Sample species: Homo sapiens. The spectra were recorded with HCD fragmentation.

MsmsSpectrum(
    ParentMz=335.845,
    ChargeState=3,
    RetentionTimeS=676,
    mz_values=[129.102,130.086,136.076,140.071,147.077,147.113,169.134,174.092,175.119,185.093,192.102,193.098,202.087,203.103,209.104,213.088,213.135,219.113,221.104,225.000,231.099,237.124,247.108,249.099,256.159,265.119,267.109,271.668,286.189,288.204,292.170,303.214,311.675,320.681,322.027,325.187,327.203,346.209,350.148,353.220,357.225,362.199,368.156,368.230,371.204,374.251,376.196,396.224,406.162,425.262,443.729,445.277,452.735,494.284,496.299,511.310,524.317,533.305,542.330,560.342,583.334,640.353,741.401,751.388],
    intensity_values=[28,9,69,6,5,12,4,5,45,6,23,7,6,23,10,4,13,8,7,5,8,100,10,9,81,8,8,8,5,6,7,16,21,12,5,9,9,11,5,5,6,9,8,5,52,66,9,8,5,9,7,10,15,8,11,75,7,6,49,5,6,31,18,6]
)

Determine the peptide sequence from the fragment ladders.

A precursor at m/z 335.845 with charge 3+ means a neutral mass of 1004.513 Da.

y ladder as read from the C-terminus, with water plus a proton (19.018) as the base:
y1 175.119: +156.101 = R
y2 303.214: +128.095 = K
y3 374.251: +71.037 = A
y4 511.310: +137.059 = H
y5 640.353: +129.043 = E
y6 741.401: +101.048 = T
Last y ion to MH+: 264.12 = maybe T + Y; order not shown

Combined: [264.12 Da]TEHAKR. These steps give only the mass of each gap.

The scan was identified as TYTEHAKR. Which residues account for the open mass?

TY weighs 264.111, for the gap of 264.12.
The peptide's calculated mass is 1004.504 Da.

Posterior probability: 90%
Fragment assignments:
ion	m/z
y1	175.119
y2	303.214
y3	374.251
y4	511.310
y4^2+	256.159
y5	640.353
y5^2+	320.681
y6	741.401
y6^2+	371.204
y7^2+	452.735
b2	265.119
y2-NH3	286.189
y3-NH3	357.225
y4-NH3	494.284
y5-H2O^2+	311.675
y6-H2O^2+	362.199
y7-H2O^2+	443.729
b2-H2O	247.108
a2	237.124
internal TE-CO	203.103
internal HA	209.104
internal TE-H2O	213.088
internal TE	231.099
internal EH-H2O	249.099
internal EH	267.109
internal TEH-H2O	350.148
internal TEH	368.156
imm(Y)	136.076